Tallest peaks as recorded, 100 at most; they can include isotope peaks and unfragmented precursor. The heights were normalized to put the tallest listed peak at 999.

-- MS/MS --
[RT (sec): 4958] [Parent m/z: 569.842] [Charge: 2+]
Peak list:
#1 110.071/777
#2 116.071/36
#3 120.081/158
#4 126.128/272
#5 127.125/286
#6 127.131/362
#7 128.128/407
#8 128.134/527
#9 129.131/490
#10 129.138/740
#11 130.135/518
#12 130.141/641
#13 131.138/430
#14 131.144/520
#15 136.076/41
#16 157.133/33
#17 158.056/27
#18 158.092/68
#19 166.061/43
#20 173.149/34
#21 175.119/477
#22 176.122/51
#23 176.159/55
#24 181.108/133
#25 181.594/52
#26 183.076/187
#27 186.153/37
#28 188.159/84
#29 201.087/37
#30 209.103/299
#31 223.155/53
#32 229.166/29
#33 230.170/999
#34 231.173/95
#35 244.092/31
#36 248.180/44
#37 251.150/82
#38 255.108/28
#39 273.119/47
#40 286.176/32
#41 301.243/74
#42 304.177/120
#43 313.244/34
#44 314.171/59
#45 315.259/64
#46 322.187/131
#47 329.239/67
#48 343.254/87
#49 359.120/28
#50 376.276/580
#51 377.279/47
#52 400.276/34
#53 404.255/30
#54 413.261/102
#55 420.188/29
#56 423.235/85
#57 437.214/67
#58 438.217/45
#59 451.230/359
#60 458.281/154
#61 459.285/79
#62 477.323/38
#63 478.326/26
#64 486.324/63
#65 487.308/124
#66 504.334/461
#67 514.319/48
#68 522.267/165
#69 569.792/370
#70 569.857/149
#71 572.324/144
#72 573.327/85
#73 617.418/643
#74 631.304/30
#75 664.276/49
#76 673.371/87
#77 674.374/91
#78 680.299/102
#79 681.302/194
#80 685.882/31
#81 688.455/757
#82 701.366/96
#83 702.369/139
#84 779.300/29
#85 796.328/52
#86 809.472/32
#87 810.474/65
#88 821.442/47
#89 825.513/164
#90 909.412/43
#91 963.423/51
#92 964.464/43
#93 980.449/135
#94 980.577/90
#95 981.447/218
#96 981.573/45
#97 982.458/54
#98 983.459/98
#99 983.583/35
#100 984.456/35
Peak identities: 376.276 [y1 +K[+229.1629]], 504.334 [y2 +Q], 617.418 [y3 +L], 688.455 [y4 +A], 825.513 [y5 +H], 413.261 [y5++], 201.087 [b2 +[+42.0106]-SA], 314.171 [b3 +L], 451.230 [b4 +H], 522.267 [b5 +A], 486.324 [y2-H2O], 487.308 [y2-NH3], 183.076 [b2-H2O], 286.176 [a3], 423.235 [a4], 181.108 [HA-CO internal], 209.103 [HA internal], 223.155 [LH-CO internal], 251.150 [LH internal], 322.187 [ALH internal], 110.071 [immonium H], 230.170 [cleaved tag], 126.128 [reporter], 127.125 [reporter], 127.131 [reporter], 128.128 [reporter], 128.134 [reporter], 129.131 [reporter], 129.138 [reporter], 130.135 [reporter], 130.141 [reporter], 131.138 [reporter], 131.144 [reporter], 231.173 [cleaved tag M+1], 377.279 [y1 M+1]
Proposed peptides:
#1 [+42.0106]-SALHALQK[+229.1629], 99%
Modifications: acetylation on the N-terminus and a TMT 6/10/11-plex tag on K8; Bonds covered: 6 of 7; Order not shown by the fragments: S1-A2
Looks chimeric with: [+229.1629]-LDNEFDR, charge 2, m/z 569.29; its peaks: 175.119 [y1], 437.214 [y3], 458.281 [b2], 572.324 [b3], 680.299 [y5], 701.366 [b4]

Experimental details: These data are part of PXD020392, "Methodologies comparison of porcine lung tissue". Sample source (organism): Sus scrofa domesticus. Sample conditions: material: lung tissue; tmt mix: control and hydrogen sulfide inhalation lung samples; fraction: fraction 4. The proteins were cleaved with trypsin. These are HCD spectra acquired on Orbitrap Fusion Lumos.